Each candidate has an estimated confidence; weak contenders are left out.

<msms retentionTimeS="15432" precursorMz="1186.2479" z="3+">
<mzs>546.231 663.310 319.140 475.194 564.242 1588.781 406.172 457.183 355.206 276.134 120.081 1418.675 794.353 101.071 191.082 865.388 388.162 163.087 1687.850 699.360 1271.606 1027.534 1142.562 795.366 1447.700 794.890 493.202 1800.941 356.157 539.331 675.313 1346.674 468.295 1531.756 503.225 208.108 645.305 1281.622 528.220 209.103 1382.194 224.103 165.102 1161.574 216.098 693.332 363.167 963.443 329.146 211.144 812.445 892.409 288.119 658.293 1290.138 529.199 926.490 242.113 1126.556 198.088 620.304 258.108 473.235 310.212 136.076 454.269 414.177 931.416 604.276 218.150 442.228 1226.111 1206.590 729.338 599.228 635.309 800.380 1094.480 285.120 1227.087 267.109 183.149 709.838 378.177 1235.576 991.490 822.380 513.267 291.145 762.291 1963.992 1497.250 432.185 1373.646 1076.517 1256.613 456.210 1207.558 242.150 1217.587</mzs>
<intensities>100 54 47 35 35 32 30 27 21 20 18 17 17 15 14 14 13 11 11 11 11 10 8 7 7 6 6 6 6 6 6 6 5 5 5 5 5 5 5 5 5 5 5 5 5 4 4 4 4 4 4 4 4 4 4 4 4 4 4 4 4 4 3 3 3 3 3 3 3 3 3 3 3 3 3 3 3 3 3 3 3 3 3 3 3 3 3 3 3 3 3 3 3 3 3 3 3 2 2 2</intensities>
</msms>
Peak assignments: [(218.150, "y2"), (355.206, "y3"), (468.295, "y4"), (539.331, "y5"), (699.360, "y6"), (812.445, "y7"), (926.490, "y8"), (1027.534, "y9"), (1142.562, "y10"), (1271.606, "y11"), (1418.675, "y12"), (709.838, "y12^2+"), (1531.756, "y13"), (1588.781, "y14"), (794.890, "y14^2+"), (1687.850, "y15"), (1800.941, "y16"), (1963.992, "y17"), (1161.574, "y21^2+"), (1226.111, "y22^2+"), (1290.138, "y23^2+"), (1346.674, "y24^2+"), (1382.194, "y25^2+"), (1447.700, "y26^2+"), (1497.250, "y27^2+"), (191.082, "b1"), (319.140, "b2"), (406.172, "b3"), (493.202, "b4"), (564.242, "b5"), (663.310, "b6"), (794.353, "b7"), (865.388, "b8"), (1235.576, "b11"), (1217.587, "y22-NH3^2+"), (1281.622, "y23-NH3^2+"), (388.162, "b3-H2O"), (475.194, "b4-H2O"), (546.231, "b5-H2O"), (645.305, "b6-H2O"), (163.087, "a1"), (291.145, "a2"), (378.177, "a3"), (198.088, "QS-H2O internal"), (209.103, "HA internal"), (216.098, "QS internal"), (242.150, "LQ internal"), (258.108, "QE internal"), (288.119, "EAS internal"), (329.146, "QEA internal"), (442.228, "ALQE internal"), (101.071, "immonium Q"), (120.081, "immonium F"), (136.076, "immonium Y")]
Candidates:
- (+43.01)-FQSSAVMALQEASEAYLVGLFEDTNLC(+57.02)AIHAK, 0.99
PTMs: carbamylation on the N-terminus and carbamidomethylation on C27 | Backbone bonds with an ion: 27 of 31 | Source protein: Histone H3.2 (H3C15, Q71DI3) | Residues: 85-116

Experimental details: The sample under study is from Homo sapiens. Sample conditions: material: cell line; strain: SNU119. The digesting enzyme was trypsin. Ions fragmented via HCD.